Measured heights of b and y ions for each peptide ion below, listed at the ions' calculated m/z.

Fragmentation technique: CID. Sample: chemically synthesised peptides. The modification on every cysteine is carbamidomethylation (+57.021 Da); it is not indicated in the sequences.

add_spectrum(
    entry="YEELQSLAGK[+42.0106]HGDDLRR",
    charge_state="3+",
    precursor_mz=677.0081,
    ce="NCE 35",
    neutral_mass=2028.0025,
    mz=[222.656,293.113,366.193,422.156,434.723,444.304,535.240,548.286,559.331,583.805,640.347,649.822,663.298,683.863,747.892,750.330,804.434,863.415,868.956,933.477,934.452],
    height=[20,140,10,100,30,20,70,110,20,190,70,20,40,60,400,20,370,10,1000,120,40],
    assignment=["y3(2+)","b2","y6(2+)","b3","y7(2+)","y3","b4","y9(2+)","y4","y10(2+)","y11(2+)","b11(2+)","b5","y12(2+)","y13(2+)","b6","y14(2+)","b7","y15(2+)","y16(2+)","b8"]
)

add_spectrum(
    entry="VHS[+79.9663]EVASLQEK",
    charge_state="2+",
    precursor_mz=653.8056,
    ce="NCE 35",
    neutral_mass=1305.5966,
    mz=[237.135,276.155,387.721,395.660,404.214,452.243,516.232,517.298,533.176,604.330,632.244,675.367,703.281,774.436,790.313,903.397,1031.456,1070.477,1160.498],
    height=[360,50,30,140,60,30,20,140,110,1000,350,400,140,240,20,230,80,500,90],
    assignment=["b2","y2","y7(2+)","b7(2+)","y3","y8(2+)","b9(2+)","y4","b4","y5","b5","y6","b6","y7","b7","b8","b9","y9","b10"]
)

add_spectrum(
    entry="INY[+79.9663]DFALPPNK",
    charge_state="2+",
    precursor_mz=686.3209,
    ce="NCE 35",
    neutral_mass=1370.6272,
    mz=[228.134,358.208,455.261,471.164,568.345,572.757,586.191,629.779,639.382,733.259,786.451,804.296,901.478,917.380,1014.433,1144.507,1225.529,1258.550],
    height=[10,40,1000,30,90,20,30,30,60,30,40,160,80,580,10,100,10,20],
    assignment=["b2","y3","y4","b3","y5","y9(2+)","b4","y10(2+)","y6","b5","y7","b6","y8","b7","b8","y9","b10","y10"]
)

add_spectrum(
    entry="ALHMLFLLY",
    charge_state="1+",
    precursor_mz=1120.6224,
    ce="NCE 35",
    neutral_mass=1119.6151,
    mz=[453.228,566.312,713.380,826.464,936.501,939.548],
    height=[20,60,170,510,30,1000],
    assignment=["b4","b5","b6","b7","y7","b8"]
)

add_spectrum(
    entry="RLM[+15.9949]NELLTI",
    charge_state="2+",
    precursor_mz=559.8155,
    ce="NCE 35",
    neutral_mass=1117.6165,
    mz=[233.150,346.234,387.202,443.744,459.318,494.268,531.271,660.313,773.397,886.482,987.529],
    height=[230,30,10,90,10,1000,20,30,110,450,70],
    assignment=["y2","y3","b6(2+)","b7(2+)","y4","b8(2+)","b4","b5","b6","b7","b8"]
)

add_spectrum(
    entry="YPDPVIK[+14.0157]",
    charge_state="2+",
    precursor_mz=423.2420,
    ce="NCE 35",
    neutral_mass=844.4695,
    mz=[161.128,261.123,274.213,293.184,341.710,373.281,376.150,470.334,585.361,682.413,685.356],
    height=[40,140,20,30,1000,10,190,440,480,590,50],
    assignment=["y1","b2","y2","y5(2+)","y6(2+)","y3","b3","y4","y5","y6","b6"]
)